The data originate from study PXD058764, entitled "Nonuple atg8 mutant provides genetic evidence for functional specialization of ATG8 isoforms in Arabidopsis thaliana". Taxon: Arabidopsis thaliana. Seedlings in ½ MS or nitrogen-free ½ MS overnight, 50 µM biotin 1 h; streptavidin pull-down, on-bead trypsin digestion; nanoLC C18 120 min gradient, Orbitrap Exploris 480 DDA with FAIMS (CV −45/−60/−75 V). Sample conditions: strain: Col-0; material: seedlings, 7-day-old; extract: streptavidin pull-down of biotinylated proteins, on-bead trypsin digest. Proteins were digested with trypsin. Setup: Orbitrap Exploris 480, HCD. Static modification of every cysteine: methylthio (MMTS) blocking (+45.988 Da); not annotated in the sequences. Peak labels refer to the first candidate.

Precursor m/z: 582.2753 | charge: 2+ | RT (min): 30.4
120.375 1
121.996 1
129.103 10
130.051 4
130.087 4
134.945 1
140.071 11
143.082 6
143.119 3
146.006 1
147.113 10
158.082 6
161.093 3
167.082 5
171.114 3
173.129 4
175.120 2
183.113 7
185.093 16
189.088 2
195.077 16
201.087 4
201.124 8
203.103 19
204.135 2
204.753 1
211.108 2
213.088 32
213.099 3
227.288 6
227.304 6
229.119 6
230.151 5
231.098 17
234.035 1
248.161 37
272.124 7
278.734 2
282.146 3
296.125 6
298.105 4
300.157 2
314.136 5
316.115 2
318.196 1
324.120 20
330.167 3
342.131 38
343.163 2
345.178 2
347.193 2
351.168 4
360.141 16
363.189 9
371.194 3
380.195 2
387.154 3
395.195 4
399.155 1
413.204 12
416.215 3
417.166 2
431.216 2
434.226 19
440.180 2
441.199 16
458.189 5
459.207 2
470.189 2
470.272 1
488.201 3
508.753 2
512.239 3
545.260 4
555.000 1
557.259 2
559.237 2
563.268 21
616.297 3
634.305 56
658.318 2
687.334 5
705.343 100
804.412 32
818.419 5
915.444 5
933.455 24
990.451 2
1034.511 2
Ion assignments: 129.103 is y1-H2O | 130.087 is y1-NH3 | 143.082 is int. AA | 143.119 is int. VA-CO | 147.113 is y1 | 171.114 is int. VA | 201.087 is int. AE | 201.124 is int. EV-CO | 203.103 is a2 | 211.108 is int. EV-H2O | 213.088 is b2-H2O | 229.119 is int. EV | 230.151 is y2-H2O | 231.098 is b2 | 248.161 is y2 | 272.124 is int. AAE | 282.146 is int. EVA-H2O | 298.105 is int. EAD-H2O | 300.157 is int. EVA | 316.115 is int. EAD | 330.167 is int. TEV | 342.131 is b3-H2O | 343.163 is int. AAEA | 345.178 is y3-H2O | 360.141 is b3 | 363.189 is y3 | 371.194 is int. EVAA | 387.154 is int. AEAD | 416.215 is y4-H2O | 417.166 is int. EADT | 431.216 is a4 | 434.226 is y4 | 441.199 is b4-H2O | 459.207 is b4 | 508.753 is y10-H2O(2+) | 512.239 is b5-H2O | 545.260 is y5-H2O | 563.268 is y5 | 616.297 is y6-H2O | 634.305 is y6 | 687.334 is y7-H2O | 705.343 is y7 | 804.412 is y8 | 915.444 is y9-H2O | 933.455 is y9 | 1034.511 is y10
Interpretation: ETEVAAEADTK
Chance of being right: 99%
Other candidates: n/a
Mods: none
Formula: C47H78N12O22
Matched intensity: 75%
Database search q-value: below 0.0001
Measured neutral mass: 1162.536 Da